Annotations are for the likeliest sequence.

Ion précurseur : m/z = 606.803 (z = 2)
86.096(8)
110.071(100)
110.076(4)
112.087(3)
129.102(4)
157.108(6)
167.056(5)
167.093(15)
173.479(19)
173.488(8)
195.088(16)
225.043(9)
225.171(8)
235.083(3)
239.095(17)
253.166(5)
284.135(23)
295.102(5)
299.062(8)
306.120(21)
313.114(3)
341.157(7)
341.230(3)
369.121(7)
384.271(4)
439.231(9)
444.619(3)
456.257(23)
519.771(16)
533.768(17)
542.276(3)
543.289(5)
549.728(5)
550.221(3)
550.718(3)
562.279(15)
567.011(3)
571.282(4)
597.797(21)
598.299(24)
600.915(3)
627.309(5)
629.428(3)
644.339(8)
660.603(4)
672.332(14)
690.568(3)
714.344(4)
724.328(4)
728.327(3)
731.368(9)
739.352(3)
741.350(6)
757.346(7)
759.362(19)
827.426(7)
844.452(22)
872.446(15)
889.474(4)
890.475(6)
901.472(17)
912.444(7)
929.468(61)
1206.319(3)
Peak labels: 284.14: y3 +HGA, 341.16: y4 +G, 757.35: y8, 341.23: b3 +RLA, 456.26: b4 +D, 543.29: b5 +S, 672.33: b6 +E, 759.36: b7 +S, 872.45: b8 +L, 929.47: b9 +G, 533.77: b10 2+ +H, 562.28: b11 2+ +G, 253.17: b2-NH3, 439.23: b4-NH3, 741.35: b7-H2O, 912.44: b9-NH3, 644.34: a6, 731.37: a7, 844.45: a8, 901.47: a9, 597.80: precursor-H2O 2+, 167.09: int. GH-CO, 195.09: int. GH, 86.10: Imm-L/I, 110.07: Imm-H, 112.09: Imm-R-NH3, 598.30: precursor-H2O 2+ isotope
Possible identities: {"RLADSESLGHGA": "secure, 99%"}
Modifications: none
Formula: C49H81N17O19
Monoisotopic mass: 1211.5895 Da
Intensity explained: 68%
Bond coverage: 9 of 11
Species: Homo sapiens
Measured neutral mass: 1211.591 Da
Residues the ladder does not order: R1-A3

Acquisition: Sample species: Homo sapiens. Prep note: protease digestion skipped. Setup: Orbitrap Fusion, HCD.